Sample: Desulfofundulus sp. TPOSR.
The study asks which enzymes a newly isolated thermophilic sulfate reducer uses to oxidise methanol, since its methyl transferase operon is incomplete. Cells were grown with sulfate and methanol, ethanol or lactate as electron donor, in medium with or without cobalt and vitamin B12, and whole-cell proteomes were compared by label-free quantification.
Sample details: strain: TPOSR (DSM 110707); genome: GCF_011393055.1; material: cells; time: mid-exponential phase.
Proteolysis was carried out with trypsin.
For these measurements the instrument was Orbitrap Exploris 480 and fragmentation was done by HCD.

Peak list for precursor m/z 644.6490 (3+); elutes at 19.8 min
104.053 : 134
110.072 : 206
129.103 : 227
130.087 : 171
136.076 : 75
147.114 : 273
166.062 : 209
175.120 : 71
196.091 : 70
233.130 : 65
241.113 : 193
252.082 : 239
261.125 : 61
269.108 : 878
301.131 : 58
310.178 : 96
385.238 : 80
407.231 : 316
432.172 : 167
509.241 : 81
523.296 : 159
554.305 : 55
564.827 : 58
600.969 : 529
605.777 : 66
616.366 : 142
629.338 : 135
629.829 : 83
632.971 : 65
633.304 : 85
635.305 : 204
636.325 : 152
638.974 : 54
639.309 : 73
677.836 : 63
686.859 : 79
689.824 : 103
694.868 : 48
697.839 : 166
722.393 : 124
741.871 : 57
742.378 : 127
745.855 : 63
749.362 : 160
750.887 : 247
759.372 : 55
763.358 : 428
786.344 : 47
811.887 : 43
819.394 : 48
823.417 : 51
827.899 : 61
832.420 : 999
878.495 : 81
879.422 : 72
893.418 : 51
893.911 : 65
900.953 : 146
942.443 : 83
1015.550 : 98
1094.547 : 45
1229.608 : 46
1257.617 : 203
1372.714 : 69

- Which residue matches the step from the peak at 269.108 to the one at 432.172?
  With a residue mass of 163.063, tyrosine (Y) matches the gap of 163.064.

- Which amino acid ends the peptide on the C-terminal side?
  Lysine, i.e. K.

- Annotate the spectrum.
  y1 (147.11); y2 (310.18); y3 (407.23); y4 (554.31); y6 (722.39); y7 (878.50); y8 (1015.55); y9²⁺ (564.83); y11 (1372.71); y11²⁺ (686.86); y12²⁺ (750.89); y13²⁺ (832.42); y14²⁺ (900.95); y14³⁺ (600.97); b2 (269.11); b3 (432.17); b9²⁺ (605.78); b11²⁺ (689.82); b12²⁺ (763.36); b13²⁺ (811.89); b14²⁺ (893.42); y1-H2O (129.10); y1-NH3 (130.09); y12-NH3²⁺ (742.38); y13-H2O²⁺ (823.42); a2 (241.11); p-NH3³⁺ (638.97); int PY-CO (233.13); int PY (261.13); int HY (301.13); imm(M) (104.05); imm(H) (110.07); imm(Y) (136.08); p-NH3³⁺ 13C (639.31)

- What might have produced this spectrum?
  1. MHYQDELHRPAFPYK: 0.99